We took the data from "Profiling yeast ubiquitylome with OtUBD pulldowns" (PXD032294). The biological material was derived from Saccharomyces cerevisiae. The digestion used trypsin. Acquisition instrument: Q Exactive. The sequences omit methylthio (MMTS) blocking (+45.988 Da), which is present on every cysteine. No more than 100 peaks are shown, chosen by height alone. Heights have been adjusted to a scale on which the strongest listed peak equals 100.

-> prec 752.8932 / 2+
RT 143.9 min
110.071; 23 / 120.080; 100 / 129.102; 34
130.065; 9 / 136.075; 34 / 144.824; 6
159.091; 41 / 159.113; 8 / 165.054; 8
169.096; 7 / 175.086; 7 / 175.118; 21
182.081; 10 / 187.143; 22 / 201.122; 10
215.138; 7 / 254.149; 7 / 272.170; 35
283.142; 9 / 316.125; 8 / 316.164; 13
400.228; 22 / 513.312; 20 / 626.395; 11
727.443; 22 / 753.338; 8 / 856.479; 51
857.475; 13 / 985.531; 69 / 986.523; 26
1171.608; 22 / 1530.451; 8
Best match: VSFWEETILQPR (99%)
Modified residues: none; Formula: C70H105N17O20; Theoretical neutral mass: 1503.7722 Da; Mass error: -0.2 ppm; Matched intensity: 70%; Bond coverage: 9 of 11; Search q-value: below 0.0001
Peak annotations:
* 120.080 = F immonium
* 159.091 = W immonium
* 159.113 = a2
* 169.096 = b2-18
* 175.118 = y1
* 187.143 = TI-28 internal
* 215.138 = TI internal
* 272.170 = y2
* 316.164 = b3-18
* 400.228 = y3
* 513.312 = y4
* 626.395 = y5
* 727.443 = y6
* 856.479 = y7
* 857.475 = y7 iso1
* 985.531 = y8
* 1171.608 = y9